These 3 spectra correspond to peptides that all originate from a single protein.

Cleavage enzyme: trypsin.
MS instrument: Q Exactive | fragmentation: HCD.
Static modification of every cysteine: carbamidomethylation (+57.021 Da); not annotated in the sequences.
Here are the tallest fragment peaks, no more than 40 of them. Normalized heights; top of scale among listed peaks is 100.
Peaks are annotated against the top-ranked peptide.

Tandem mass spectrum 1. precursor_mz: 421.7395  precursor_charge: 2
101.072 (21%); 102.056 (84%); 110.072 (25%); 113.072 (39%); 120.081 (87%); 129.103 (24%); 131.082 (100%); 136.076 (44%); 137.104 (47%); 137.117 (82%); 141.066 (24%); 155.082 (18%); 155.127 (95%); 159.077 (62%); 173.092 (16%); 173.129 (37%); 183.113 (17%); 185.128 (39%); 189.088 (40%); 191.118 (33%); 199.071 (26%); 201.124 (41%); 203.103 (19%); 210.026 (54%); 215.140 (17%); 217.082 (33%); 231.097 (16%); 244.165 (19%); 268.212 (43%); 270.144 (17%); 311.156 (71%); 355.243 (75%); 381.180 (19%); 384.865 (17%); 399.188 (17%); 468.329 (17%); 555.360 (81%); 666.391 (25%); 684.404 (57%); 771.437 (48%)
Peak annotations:
m/z 155.127: y1 +K(+8)
m/z 268.212: y2 +L
m/z 355.243: y3 +S
m/z 468.329: y4 +I
m/z 555.360: y5 +S
m/z 684.404: y6 +E
m/z 771.437: y7 +S
m/z 159.077: b2 +AS
m/z 137.117: y1-H2O
m/z 666.391: y6-H2O
m/z 141.066: b2-H2O
m/z 131.082: a2
m/z 102.056: immonium E
Sequence: ASESISLK(+8)
Chance of being right: 0.99

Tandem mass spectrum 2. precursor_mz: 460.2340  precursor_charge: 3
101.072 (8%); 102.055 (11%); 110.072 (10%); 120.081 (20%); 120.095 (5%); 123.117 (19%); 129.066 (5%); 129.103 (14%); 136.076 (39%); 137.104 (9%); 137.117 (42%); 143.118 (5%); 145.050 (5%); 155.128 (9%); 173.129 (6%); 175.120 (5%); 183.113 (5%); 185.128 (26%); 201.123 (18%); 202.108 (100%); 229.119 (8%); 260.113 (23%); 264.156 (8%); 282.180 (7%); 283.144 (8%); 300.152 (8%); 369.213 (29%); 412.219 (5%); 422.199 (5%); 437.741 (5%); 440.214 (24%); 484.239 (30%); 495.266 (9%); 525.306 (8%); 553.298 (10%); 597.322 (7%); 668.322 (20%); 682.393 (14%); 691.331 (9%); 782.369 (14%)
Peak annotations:
m/z 185.128: y1 +R(+10)
m/z 282.180: y2 +P
m/z 369.213: y3 +S
m/z 484.239: y4 +D
m/z 597.322: y5 +L
m/z 440.214: b4
m/z 553.298: b5 +L
m/z 668.322: b6 +D
m/z 782.369: b7 +N
m/z 422.199: b4-H2O
m/z 412.219: a4
m/z 525.306: a5
m/z 102.055: immonium E
Sequence: R(+10)GESLDNLDSPR(+10)
Chance of being right: 0.99

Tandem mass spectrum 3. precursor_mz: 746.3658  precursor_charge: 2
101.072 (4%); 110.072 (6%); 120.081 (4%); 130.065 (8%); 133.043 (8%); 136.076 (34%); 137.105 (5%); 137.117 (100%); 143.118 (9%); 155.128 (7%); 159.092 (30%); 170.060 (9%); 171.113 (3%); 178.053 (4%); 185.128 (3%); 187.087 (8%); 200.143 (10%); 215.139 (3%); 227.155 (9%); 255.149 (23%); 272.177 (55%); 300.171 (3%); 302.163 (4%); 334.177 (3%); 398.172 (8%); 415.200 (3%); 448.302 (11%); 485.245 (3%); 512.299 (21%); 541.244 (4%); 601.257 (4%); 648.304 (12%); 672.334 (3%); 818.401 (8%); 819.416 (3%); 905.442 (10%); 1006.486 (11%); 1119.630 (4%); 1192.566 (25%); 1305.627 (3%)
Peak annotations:
m/z 155.128: y1 +K(+8)
m/z 485.245: y4 +NSE
m/z 648.304: y5 +Y
m/z 818.401: y7 +GI
m/z 905.442: y8 +S
m/z 1006.486: y9 +T
m/z 1192.566: y11 +DA
m/z 1305.627: y12 +I
m/z 300.171: b2 +WI
m/z 415.200: b3 +D
m/z 137.117: y1-H2O
m/z 272.177: a2
m/z 143.118: internal-GI-CO
m/z 171.113: internal-GI
m/z 334.177: internal-GIY
m/z 136.076: immonium Y
m/z 159.092: immonium W
Sequence: WIDATSGIYNSEK(+8)
Chance of being right: 0.99

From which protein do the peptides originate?
LIM domain only protein 7 (LMO7, Q8WWI1, Homo sapiens).